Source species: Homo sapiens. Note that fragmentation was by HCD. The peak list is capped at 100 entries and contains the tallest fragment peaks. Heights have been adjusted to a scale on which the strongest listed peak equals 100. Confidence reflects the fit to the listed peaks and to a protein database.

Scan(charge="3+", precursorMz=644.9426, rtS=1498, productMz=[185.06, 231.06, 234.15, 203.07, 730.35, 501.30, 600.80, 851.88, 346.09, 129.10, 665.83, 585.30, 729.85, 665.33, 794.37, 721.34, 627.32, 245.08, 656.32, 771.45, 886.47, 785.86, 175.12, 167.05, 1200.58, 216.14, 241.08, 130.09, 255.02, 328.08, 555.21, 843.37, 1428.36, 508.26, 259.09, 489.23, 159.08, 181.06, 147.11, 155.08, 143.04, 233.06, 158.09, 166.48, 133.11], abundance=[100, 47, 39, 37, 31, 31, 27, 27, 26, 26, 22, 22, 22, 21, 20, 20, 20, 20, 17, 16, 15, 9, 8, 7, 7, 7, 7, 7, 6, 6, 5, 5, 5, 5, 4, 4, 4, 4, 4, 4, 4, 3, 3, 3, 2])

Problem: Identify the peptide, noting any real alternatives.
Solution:
1. DDDEEENAEDRNPGLSK (99%)

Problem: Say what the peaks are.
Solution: y1-H2O = 129.10, y1-NH3 = 130.09, y1 = 147.11, PG internal = 155.08, a2 = 203.07, y2-H2O = 216.14, b2 = 231.06, y2 = 234.15, EE-H2O internal = 241.08, DE internal = 245.08, EE internal = 259.09, b3-H2O = 328.08, b3 = 346.09, y5 = 501.30, y9^2 = 508.26, y11^2 = 600.80, y12-H2O^2 = 656.32, y12^2 = 665.33, y12^2 isotope = 665.83, y13-NH3^2 = 721.34, y13^2 = 729.85, y13^2 isotope = 730.35, y7 = 771.45, y14-NH3^2 = 785.86, y14^2 = 794.37, y15-NH3^2 = 843.37, y15^2 = 851.88, y8 = 886.47, y11 = 1200.58